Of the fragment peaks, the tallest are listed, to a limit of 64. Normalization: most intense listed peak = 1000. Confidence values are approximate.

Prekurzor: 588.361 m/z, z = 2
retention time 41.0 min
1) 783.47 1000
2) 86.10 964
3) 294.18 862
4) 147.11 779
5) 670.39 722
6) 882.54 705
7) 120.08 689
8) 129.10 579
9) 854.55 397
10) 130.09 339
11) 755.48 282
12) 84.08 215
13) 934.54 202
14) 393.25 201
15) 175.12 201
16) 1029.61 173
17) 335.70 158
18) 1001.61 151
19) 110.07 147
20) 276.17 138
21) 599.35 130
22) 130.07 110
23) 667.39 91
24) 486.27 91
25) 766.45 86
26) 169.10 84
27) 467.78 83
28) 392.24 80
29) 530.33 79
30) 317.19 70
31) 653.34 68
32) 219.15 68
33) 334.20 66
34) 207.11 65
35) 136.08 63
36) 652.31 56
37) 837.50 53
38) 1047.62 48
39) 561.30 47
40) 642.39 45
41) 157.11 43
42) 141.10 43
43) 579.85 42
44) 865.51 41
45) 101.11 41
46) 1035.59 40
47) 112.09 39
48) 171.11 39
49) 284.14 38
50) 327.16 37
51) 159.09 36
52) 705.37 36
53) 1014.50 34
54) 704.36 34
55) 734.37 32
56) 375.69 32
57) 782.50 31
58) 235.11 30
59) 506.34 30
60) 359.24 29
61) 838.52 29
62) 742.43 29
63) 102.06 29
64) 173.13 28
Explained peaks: 147.11 (y1 +K) | 294.18 (y2 +F) | 393.25 (y3 +V) | 506.34 (y4 +I) | 486.27 (b4) | 599.35 (b5 +I) | 670.39 (b6 +A) | 335.70 (b6^2) | 783.47 (b7 +I) | 392.24 (b7^2) | 882.54 (b8 +V) | 1029.61 (b9 +F) | 129.10 (y1-H2O) | 130.09 (y1-NH3) | 276.17 (y2-H2O) | 865.51 (b8-NH3) | 642.39 (a6) | 755.48 (a7) | 854.55 (a8) | 1001.61 (a9) | 579.85 (p-NH3^2) | 84.08 (immonium K-NH3) | 86.10 (immonium L/I) | 101.11 (immonium K) | 102.06 (immonium E) | 112.09 (immonium R-NH3) | 120.08 (immonium F)
Leading candidate: RVTEIAIVFK (99%)
Mods: none
Monoisotopic mass: 1174.7074 Da
Share of listed intensity explained: 79%
Backbone bonds with an ion: 6 of 9
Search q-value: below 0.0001
Protein: Glucose-6-phosphate 1-dehydrogenase (zwf, Q0RH17)
Position in protein: 368-377
Species: Frankia alni

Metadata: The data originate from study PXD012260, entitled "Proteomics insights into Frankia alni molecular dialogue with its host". Species sampled: Frankia alni ACN14a. Conditions of this sample: strain: ACN14a. Proteolysis was carried out with trypsin. Spectra from Q Exactive.